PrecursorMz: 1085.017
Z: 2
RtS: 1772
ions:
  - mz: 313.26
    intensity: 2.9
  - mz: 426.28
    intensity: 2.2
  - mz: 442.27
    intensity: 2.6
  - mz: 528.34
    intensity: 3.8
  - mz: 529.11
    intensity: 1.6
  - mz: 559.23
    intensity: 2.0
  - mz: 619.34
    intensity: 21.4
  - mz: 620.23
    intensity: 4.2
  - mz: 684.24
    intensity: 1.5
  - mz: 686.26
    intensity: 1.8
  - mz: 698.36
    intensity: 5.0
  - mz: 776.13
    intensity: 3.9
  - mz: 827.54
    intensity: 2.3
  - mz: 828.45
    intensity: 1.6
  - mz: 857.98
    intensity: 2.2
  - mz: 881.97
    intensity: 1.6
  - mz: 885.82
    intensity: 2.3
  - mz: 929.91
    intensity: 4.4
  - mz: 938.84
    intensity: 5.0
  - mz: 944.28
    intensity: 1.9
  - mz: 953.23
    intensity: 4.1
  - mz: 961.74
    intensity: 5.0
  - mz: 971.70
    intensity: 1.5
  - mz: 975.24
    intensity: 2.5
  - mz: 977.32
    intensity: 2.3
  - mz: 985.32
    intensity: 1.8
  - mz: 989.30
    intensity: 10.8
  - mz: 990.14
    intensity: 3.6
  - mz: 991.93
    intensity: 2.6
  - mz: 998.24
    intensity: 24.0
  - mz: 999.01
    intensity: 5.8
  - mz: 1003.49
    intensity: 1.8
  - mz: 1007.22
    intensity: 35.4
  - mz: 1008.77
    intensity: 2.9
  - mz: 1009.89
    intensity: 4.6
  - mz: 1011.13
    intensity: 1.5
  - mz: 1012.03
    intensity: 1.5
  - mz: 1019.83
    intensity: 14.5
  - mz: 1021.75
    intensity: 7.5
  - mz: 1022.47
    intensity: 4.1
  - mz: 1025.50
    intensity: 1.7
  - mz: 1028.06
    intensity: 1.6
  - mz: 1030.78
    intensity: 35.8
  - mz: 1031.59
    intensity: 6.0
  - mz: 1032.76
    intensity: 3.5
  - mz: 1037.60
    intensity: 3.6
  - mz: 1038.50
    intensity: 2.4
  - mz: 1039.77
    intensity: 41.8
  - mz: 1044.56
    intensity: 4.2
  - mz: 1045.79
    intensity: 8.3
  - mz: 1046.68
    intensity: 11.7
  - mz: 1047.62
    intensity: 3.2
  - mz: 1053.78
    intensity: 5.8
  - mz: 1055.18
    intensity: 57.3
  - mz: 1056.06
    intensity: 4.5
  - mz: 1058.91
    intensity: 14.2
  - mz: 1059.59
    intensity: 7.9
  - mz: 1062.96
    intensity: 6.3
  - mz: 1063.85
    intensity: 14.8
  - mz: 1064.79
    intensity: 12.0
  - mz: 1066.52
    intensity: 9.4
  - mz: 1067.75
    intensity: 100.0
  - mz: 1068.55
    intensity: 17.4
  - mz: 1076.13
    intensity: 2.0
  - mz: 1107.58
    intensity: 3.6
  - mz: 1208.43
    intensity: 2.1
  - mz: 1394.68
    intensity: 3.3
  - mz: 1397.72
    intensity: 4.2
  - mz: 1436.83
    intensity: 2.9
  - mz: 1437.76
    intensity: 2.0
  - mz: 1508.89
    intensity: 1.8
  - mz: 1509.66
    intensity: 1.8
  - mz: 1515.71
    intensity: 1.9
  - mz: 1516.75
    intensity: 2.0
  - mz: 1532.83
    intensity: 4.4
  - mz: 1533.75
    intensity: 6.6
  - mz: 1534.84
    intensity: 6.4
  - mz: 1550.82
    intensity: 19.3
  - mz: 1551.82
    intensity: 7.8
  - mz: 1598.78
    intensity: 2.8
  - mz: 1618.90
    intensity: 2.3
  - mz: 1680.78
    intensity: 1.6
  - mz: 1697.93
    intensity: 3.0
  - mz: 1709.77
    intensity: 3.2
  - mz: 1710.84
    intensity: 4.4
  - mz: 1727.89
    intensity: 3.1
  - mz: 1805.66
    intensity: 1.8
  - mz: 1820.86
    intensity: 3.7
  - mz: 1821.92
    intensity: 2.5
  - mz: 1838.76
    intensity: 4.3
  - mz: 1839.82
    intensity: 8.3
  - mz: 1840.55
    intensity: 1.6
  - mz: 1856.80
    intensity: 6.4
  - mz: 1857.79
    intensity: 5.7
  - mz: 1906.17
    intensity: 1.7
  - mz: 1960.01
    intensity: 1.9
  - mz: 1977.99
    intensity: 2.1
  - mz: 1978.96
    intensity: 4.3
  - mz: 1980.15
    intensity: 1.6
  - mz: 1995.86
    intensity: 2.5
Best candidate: RREENLYTPIYDFC(+57.02)HR
ID confidence: 99%
Source protein: 30S ribosomal protein S8, putative (Tb10.389.0130, Q388R7); Residues the ladder does not order: N5-T8, P9-D12, C14-R16
Annotation:
* 313.26 = b2
* 442.27 = b3
* 619.34 = y4
* 620.23 = y4 isotope
* 998.24 = b15^2 or y15-18^2
* 1007.22 = y15^2
* 1044.56 = b8-18
* 1045.79 = b8-17
* 1076.13 = prec-18^2
* 1107.58 = y8
* 1532.83 = b12-18
* 1533.75 = b12-17
* 1534.84 = b12-17 isotope
* 1550.82 = b12
* 1551.82 = b12 isotope
* 1598.78 = y12
* 1697.93 = b13
* 1709.77 = y13-18
* 1710.84 = y13-17
* 1727.89 = y13
* 1838.76 = y14-18
* 1839.82 = b14-18 or y14-17
* 1856.80 = y14
* 1977.99 = b15-17
* 1995.86 = y15-17

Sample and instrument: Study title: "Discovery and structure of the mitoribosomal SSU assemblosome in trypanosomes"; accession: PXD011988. Sample: Trypanosoma brucei brucei TREU927. Recorded for this sample: strain: TREU927; material: affinity-purified mitoribosomal small subunit assembly intermediate. Digestion enzyme: trypsin. Data acquired on LTQ Orbitrap Elite. Expect fragment mass errors of up to 0.5 m/z.